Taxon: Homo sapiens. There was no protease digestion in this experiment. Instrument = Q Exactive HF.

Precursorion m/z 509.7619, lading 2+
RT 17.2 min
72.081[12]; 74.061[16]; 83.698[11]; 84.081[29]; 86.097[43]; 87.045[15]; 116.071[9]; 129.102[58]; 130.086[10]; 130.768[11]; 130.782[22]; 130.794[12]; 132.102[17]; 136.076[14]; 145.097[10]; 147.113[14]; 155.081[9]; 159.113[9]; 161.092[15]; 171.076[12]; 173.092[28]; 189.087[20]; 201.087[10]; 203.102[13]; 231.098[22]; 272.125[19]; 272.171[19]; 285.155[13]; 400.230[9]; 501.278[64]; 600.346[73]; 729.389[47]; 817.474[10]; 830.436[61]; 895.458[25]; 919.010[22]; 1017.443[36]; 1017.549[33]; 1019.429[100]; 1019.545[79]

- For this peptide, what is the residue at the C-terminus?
  That is arginine (R).

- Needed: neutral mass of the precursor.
  A neutral mass of 1017.509 Da follows from (m/z − 1.00728) × 2.

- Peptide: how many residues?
  9 residues long.

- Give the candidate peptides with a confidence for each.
  STTEVTQPR
Posterior probability: 99%

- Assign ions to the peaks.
  - 72.081: imm(V)
- 74.061: imm(T)
- 161.092: a2
- 171.076: b2-H2O
- 189.087: b2
- 272.125: b3-H2O
- 272.171: y2
- 400.230: y3
- 501.278: y4
- 600.346: y5
- 729.389: y6
- 830.436: y7

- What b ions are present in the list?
  b2.

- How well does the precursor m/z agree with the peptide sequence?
  Error +0.2 ppm vs. calculated m/z 509.7618.

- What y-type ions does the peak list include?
  y2, y3, y4, y5, y6 and y7.